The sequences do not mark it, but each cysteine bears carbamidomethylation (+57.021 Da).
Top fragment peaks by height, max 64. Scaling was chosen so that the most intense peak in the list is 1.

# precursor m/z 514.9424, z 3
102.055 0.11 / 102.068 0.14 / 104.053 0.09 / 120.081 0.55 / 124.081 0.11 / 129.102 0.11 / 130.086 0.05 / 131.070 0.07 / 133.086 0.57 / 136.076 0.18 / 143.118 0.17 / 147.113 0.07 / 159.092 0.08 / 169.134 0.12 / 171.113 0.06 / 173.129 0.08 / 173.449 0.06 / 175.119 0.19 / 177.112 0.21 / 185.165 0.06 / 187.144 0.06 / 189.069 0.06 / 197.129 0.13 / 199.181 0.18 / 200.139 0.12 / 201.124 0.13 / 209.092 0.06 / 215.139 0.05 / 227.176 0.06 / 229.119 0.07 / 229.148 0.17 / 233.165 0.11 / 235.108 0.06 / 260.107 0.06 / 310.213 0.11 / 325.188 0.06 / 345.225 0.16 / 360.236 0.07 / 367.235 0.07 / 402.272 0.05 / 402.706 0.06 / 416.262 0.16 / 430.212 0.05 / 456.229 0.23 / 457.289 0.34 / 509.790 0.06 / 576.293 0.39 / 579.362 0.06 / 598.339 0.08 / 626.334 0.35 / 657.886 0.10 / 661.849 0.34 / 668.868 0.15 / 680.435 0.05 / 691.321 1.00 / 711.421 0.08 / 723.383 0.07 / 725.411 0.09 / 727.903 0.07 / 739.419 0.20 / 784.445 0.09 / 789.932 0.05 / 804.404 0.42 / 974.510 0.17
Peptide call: MGAPVIGLIDCAGIR
Confidence in the match: 98%
Alternatives: none close
Calculated monoisotopic mass: 1541.8058 Da
Share of listed intensity explained: 41%
Bonds covered: 11 of 14
Precursor neutral mass: 1541.805 Da
Matched peaks:
102.055 0.11 ? / 102.068 0.14 ? / 104.053 0.09 immonium M / 120.081 0.55 ? / 124.081 0.11 ? / 129.102 0.11 ? / 130.086 0.05 ? / 131.070 0.07 ? / 133.086 0.57 ? / 136.076 0.18 ? / 143.118 0.17 ? / 147.113 0.07 ? / 159.092 0.08 ? / 169.134 0.12 ? / 171.113 0.06 ? / 173.129 0.08 ? / 173.449 0.06 ? / 175.119 0.19 y1+ / 177.112 0.21 ? / 185.165 0.06 ? / 187.144 0.06 ? / 189.069 0.06 b2+ / 197.129 0.13 ? / 199.181 0.18 ? / 200.139 0.12 ? / 201.124 0.13 ? / 209.092 0.06 ? / 215.139 0.05 ? / 227.176 0.06 ? / 229.119 0.07 ? / 229.148 0.17 ? / 233.165 0.11 ? / 235.108 0.06 ? / 260.107 0.06 b3+ / 310.213 0.11 PVI internal / 325.188 0.06 GAPV internal / 345.225 0.16 y3+ / 360.236 0.07 ? / 367.235 0.07 PVIG internal / 402.272 0.05 ? / 402.706 0.06 y7++ / 416.262 0.16 y4+ / 430.212 0.05 ? / 456.229 0.23 b5+ / 457.289 0.34 ? / 509.790 0.06 ? / 576.293 0.39 y5+ / 579.362 0.06 ? / 598.339 0.08 a7+ / 626.334 0.35 b7+ / 657.886 0.10 ? / 661.849 0.34 ? / 668.868 0.15 ? / 680.435 0.05 ? / 691.321 1.00 y6+ / 711.421 0.08 a8+ / 723.383 0.07 ? / 725.411 0.09 ? / 727.903 0.07 ? / 739.419 0.20 b8+ / 784.445 0.09 ? / 789.932 0.05 ? / 804.404 0.42 y7+ / 974.510 0.17 y9+

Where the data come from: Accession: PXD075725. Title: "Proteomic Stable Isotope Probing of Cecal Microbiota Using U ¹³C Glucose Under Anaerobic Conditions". Experimental condition: organism: mouse cecal microbiota; treatment: 100% U-13C glucose labelling; medium: deoxygenated M9 medium with 0.3 g/L sodium thioglycolate; setting: anaerobic incubation. The digest was prepared with trypsin. How were the spectra acquired? On Orbitrap Fusion Lumos, using HCD.